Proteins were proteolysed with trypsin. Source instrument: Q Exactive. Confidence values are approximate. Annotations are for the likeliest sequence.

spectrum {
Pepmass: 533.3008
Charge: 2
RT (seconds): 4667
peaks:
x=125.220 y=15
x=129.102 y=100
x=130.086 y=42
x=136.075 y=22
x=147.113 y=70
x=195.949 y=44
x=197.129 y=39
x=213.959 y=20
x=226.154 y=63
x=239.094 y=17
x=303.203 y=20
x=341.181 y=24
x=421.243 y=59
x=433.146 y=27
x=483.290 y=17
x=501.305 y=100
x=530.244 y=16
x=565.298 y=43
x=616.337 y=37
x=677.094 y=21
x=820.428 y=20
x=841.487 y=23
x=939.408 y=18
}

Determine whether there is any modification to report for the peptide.
Yes, the peptide is modified: cyclisation to pyroglutamate on the N-terminus.

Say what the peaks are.
129.102 -> y(1)-H2O, 130.086 -> y(1)-NH3, 147.113 -> y(1), 197.129 -> a(2), 226.154 -> PK internal, 303.203 -> y(3), 341.181 -> PKD internal, 421.243 -> y(8)^2, 483.290 -> y(5)-H2O, 501.305 -> y(5), 565.298 -> b(5), 616.337 -> y(6), 820.428 -> b(8), 841.487 -> y(8)

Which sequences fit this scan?
- (-17.03)-QLPKDPTGVK	99%

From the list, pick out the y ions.
y1, y3, y5, y6 and y8.

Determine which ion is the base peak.
The ion y(5) accounts for m/z 501.305: the last 5 residues (PTGVK), charge 1+.